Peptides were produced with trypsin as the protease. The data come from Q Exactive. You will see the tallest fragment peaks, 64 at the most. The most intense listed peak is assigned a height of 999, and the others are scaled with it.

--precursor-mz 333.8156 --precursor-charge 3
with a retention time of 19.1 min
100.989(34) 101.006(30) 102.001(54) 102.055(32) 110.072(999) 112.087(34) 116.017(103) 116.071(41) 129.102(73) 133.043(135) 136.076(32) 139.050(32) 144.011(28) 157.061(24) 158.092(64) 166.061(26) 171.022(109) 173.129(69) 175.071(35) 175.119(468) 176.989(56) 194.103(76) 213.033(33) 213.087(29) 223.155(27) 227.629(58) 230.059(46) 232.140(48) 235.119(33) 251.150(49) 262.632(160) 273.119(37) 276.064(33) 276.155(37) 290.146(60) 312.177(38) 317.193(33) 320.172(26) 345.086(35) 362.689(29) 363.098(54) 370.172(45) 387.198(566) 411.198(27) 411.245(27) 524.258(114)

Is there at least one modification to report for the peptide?
Yep: carbamidomethylation on C1.

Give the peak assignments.
175.119 y1 +R
290.146 y2 +D
387.198 y3 +P
194.103 y3^2+
524.258 y4 +H
262.632 y4^2+
362.689 y6^2+ +SL
276.064 b2 +C[+57.0215]D
363.098 b3 +S
158.092 y1-17
273.119 y2-17
370.172 y3-17
411.198 y7-18^2+
345.086 b3-18
133.043 a1
213.087 internal PD
223.155 internal LH-28
235.119 internal HP
251.150 internal LH
110.072 imm. H
112.087 imm. R-17

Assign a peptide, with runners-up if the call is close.
C[+57.0215]DSLHPDR
ID confidence: 0.99

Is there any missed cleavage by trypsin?
No missed cleavages.

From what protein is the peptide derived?
AprE-like beta-barrel domain-containing protein (Synpcc7942_1132, Q31P57), residues 87 to 94; the same sequence is also encoded elsewhere (other genes: 1).

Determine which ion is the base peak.
At m/z 110.072: imm. H, corresponding to the immonium ion of histidine.

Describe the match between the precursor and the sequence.
Computed m/z 333.8153, giving +1.0 ppm error.